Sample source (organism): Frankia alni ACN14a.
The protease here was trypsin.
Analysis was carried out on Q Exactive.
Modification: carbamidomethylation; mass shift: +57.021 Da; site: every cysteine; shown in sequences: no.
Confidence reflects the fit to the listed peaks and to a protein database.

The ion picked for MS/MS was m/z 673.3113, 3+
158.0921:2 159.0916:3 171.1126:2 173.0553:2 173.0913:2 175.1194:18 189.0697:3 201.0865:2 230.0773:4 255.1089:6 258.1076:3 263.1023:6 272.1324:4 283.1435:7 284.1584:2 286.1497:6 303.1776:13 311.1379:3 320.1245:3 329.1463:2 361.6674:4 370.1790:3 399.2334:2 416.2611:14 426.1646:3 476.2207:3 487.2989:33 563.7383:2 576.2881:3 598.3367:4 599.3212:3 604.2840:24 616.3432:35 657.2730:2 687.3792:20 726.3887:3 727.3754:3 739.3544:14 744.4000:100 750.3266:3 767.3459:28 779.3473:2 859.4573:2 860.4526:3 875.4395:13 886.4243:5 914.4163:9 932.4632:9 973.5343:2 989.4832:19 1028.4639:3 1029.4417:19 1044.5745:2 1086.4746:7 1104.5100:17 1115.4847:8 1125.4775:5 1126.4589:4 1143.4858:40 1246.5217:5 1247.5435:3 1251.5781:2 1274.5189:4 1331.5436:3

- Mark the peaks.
  158.0921 -> y1-NH3; 173.0553 -> int DG; 173.0913 -> int AE-CO; 175.1194 -> y1; 189.0697 -> int GM; 201.0865 -> int AE; 230.0773 -> int DGG; 255.1089 -> b2-NH3; 258.1076 -> int GAE; 263.1023 -> int FD; 272.1324 -> b2; 283.1435 -> int YF-CO; 286.1497 -> y2-NH3; 303.1776 -> y2; 311.1379 -> int YF; 320.1245 -> int FDG; 329.1463 -> int GAEA; 399.2334 -> y3-NH3; 416.2611 -> y3; 426.1646 -> int YFD; 476.2207 -> b4; 487.2989 -> y4; 563.7383 -> b10-NH3++; 576.2881 -> a5; 598.3367 -> y5-H2O; 604.2840 -> b5; 616.3432 -> y5; 657.2730 -> b12-H2O++; 687.3792 -> y6; 726.3887 -> y7-H2O; 727.3754 -> y7-NH3; 739.3544 -> a6; 744.4000 -> y7; 750.3266 -> b6-NH3; 767.3459 -> b6; 875.4395 -> y8; 886.4243 -> a7; 914.4163 -> b7; 932.4632 -> y9; 989.4832 -> y10; 1029.4417 -> b8; 1104.5100 -> y11; 1115.4847 -> a10; 1125.4775 -> b10-H2O; 1126.4589 -> b10-NH3; 1143.4858 -> b10; 1251.5781 -> y12; 1274.5189 -> b11; 1331.5436 -> b12

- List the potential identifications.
  DRFGQYFDGGMGAEALQR 0.99

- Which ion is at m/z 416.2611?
  The peak at m/z 416.2611 comes from y3, that is, the last 3 residues (LQR), charge 1+.

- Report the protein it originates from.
  DNA-directed RNA polymerase subunit beta' (rpoC, Q0RRS9), residues 246 to 263.

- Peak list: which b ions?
  b2, b4, b5, b6, b7, b8, b10, b11 and b12.

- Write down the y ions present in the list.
  y1, y2, y3, y4, y5, y6, y7, y8, y9, y10, y11 and y12.